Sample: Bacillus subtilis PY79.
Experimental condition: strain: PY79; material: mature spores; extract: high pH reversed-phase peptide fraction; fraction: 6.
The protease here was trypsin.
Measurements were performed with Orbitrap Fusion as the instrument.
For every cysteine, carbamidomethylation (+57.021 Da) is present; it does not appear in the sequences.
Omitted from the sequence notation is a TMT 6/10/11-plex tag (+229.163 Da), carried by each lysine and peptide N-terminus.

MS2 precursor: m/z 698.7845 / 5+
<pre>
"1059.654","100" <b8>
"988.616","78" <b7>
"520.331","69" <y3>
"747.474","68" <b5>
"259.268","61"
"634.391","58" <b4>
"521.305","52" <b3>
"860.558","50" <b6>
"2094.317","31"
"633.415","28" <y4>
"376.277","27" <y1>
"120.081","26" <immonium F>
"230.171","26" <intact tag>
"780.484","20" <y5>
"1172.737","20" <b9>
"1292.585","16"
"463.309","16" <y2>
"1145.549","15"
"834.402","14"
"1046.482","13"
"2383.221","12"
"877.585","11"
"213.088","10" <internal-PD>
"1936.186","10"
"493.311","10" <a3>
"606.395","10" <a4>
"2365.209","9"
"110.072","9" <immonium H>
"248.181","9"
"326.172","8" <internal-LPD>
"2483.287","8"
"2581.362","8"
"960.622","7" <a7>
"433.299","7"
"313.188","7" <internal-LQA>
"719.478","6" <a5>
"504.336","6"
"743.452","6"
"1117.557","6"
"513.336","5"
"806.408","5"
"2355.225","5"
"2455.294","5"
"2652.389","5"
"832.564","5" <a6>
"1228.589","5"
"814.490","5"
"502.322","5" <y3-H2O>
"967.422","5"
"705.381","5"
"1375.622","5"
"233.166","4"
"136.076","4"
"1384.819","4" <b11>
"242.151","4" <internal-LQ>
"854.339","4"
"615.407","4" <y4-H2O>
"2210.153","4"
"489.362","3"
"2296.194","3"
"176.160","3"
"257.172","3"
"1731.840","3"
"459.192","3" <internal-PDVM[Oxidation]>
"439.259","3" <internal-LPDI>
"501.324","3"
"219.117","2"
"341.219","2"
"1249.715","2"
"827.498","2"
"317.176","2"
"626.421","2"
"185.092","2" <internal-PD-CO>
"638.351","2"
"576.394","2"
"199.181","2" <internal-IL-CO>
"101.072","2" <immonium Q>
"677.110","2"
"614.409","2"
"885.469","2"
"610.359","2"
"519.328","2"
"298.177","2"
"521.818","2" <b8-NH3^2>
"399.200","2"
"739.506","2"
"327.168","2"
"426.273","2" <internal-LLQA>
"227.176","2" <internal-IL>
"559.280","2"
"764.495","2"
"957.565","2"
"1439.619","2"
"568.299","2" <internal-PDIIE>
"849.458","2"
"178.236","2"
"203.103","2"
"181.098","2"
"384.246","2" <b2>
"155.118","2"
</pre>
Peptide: GPHILLQALPDIIEEHPDVM[Oxidation]M[Oxidation]VFIGSK [99%]
Mods: oxidation on M20 and oxidation on M21 | Molecular formula: C153[13C]8H259N35[15N]2O44S2 | Error: +1.3 ppm | Bond coverage: 14 of 26 | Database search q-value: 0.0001 | Protein: Spore coat protein SA (cotSA, P46915)